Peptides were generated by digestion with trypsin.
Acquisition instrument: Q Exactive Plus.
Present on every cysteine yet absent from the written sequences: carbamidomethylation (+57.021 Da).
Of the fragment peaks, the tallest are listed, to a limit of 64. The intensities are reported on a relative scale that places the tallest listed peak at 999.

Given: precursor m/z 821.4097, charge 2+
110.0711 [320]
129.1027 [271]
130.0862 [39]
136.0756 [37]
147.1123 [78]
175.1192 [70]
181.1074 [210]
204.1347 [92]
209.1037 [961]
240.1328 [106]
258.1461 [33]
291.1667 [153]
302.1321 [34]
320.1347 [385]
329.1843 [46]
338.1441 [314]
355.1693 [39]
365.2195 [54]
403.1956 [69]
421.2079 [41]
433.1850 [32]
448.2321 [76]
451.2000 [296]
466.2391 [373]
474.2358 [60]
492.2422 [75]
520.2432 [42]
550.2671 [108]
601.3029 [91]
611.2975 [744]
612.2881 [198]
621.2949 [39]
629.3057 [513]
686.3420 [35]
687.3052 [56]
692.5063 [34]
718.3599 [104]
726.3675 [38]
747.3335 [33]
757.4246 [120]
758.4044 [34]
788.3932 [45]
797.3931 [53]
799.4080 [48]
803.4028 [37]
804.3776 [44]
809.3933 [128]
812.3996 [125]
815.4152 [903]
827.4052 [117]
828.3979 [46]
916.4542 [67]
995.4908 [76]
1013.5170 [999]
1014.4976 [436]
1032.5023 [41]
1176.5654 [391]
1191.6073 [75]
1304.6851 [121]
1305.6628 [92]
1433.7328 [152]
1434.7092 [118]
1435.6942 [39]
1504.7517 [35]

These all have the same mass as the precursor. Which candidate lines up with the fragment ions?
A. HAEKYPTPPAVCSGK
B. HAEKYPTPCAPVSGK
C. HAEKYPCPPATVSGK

Option A. Looking at matched b and y ions, we get 21 for A, 17 for B and 14 for C.

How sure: confident, 99%
Labelled peaks: 110.0711 [Imm-H], 129.1027 [y1-H2O], 130.0862 [y1-NH3], 136.0756 [Imm-Y], 147.1123 [y1], 181.1074 [a2], 204.1347 [y2], 209.1037 [b2], 240.1328 [EK-H2O internal], 258.1461 [EK internal], 291.1667 [y3], 320.1347 [b3-H2O], 329.1843 [AEK internal], 338.1441 [b3], 365.2195 [PPAV internal], 403.1956 [EKY-H2O internal], 421.2079 [EKY internal], 433.1850 [y4-H2O], 448.2321 [b4-H2O], 451.2000 [y4], 466.2391 [b4], 550.2671 [y5], 611.2975 [b5-H2O], 612.2881 [b5-NH3], 621.2949 [y6], 629.3057 [b5], 718.3599 [y7], 726.3675 [b6], 797.3931 [y8-H2O], 799.4080 [a7], 809.3933 [b7-H2O], 812.3996 [precursor-H2O++], 815.4152 [y8], 827.4052 [b7], 916.4542 [y9], 995.4908 [y10-H2O], 1013.5170 [y10], 1176.5654 [y11], 1191.6073 [b11], 1304.6851 [y12], 1433.7328 [y13], 1504.7517 [y14]